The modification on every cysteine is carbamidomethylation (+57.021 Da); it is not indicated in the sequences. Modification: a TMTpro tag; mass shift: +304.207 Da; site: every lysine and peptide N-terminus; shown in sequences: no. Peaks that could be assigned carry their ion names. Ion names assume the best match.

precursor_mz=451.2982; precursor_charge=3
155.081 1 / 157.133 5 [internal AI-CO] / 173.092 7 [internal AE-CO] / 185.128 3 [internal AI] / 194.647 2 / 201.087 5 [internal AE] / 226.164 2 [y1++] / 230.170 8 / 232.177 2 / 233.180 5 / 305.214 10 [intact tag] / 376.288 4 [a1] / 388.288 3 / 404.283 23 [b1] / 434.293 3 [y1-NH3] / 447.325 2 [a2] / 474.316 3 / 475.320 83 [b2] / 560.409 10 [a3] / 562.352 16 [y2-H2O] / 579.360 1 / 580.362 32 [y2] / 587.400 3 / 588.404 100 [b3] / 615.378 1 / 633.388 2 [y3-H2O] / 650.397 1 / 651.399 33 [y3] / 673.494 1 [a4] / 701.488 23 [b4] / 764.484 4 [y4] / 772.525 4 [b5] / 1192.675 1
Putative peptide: VAILAEK (high)
Precursor mass error: -0.3 ppm
Share of listed intensity explained: 92%
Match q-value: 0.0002
Stretches of unproven order: none

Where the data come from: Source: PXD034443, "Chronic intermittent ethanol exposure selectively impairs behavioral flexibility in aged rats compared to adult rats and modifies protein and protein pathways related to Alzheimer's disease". Organism: Rattus norvegicus. Sample conditions: material: hippocampus; time: aged (70 weeks old at start); tmt mix: ethanol gavage and water gavage rats; fraction: 14. Proteolysis was carried out with trypsin. Recorded on Q Exactive HF.